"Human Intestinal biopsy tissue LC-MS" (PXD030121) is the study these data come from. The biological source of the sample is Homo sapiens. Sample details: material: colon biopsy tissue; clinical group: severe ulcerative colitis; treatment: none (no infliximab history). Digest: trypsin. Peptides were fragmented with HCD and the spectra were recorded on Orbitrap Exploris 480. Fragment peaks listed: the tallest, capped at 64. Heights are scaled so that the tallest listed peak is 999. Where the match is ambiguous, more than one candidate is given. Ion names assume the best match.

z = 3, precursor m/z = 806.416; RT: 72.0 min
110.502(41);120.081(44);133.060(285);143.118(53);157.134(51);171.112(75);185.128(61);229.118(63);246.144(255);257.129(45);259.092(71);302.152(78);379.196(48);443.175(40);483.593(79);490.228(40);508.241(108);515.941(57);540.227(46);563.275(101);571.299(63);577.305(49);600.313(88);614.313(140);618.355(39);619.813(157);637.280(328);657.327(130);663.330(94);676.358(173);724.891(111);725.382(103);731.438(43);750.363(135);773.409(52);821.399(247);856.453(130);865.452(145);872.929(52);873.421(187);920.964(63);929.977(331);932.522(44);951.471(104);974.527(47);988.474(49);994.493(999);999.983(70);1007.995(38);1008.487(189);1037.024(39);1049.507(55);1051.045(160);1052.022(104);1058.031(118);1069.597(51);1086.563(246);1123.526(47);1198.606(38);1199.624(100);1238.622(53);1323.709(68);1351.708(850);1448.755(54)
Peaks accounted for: 133.060 y1 | 246.144 y2 | 988.474 b9 | 563.275 b10^2 | 1238.622 b11 | 619.813 b11^2 | 1351.708 b12 | 676.358 b12^2 | 1448.755 b13 | 724.891 b13^2 | 773.409 b14^2 | 865.452 b16^2 | 929.977 b17^2 | 994.493 b18^2 | 1051.045 b19^2 | 1086.563 b20^2 | 229.118 y2-NH3 | 951.471 y9-H2O | 1049.507 y10-NH3 | 856.453 b16-H2O^2 | 920.964 b17-H2O^2 | 1323.709 a12 | 157.134 internal LA-CO | 185.128 internal LA | 259.092 internal EE | 379.196 internal PPPS | 443.175 internal PSEE | 508.241 internal PPPSE | 540.227 internal PPSEE | 637.280 internal PPPSEE | 120.081 imm F
Candidate sequences:
1. SGNTFRPEVHLLPPPSEELALN [99%]
Mods: none
Precursor neutral mass: 2416.226 Da
Specificity: one end was not made by the enzyme
Order taken from the database: S1-V9, P15-S16